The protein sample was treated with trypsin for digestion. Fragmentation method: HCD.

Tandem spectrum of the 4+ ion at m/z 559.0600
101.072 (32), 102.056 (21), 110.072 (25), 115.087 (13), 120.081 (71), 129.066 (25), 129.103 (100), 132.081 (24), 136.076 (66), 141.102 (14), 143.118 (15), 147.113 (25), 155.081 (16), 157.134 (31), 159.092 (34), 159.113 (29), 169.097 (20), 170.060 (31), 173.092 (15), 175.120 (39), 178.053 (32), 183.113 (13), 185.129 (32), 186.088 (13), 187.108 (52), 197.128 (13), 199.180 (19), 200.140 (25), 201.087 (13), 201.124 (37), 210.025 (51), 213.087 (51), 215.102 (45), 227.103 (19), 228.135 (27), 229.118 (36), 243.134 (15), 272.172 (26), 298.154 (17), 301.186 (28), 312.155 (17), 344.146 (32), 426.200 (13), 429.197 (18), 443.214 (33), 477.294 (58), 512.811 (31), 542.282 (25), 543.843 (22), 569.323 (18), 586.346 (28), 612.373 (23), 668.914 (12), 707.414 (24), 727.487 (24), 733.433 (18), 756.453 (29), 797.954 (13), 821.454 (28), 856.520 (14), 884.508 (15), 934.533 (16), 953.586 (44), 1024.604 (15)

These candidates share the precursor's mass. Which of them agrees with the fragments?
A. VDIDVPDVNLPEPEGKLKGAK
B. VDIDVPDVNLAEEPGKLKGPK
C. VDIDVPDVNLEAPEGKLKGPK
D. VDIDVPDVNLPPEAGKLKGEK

Candidate C, VDIDVPDVNLEAPEGKLKGPK. Totals of matched b and y ions: 5 for A, 9 for B, 12 for C and 5 for D.

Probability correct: 99%
Annotation:
- 147.113: y1+
- 301.186: y3+
- 727.487: y7+
- 856.520: y8+
- 953.586: y9+
- 477.294: y9++
- 1024.604: y10+
- 512.811: y10++
- 797.954: y15++
- 215.102: b2+
- 443.214: b4+
- 542.282: b5+
- 129.103: y1-H2O+
- 187.108: a2+
- 312.155: internal DVP
- 344.146: internal DID
- 426.200: internal PDVN
- 102.056: imm. E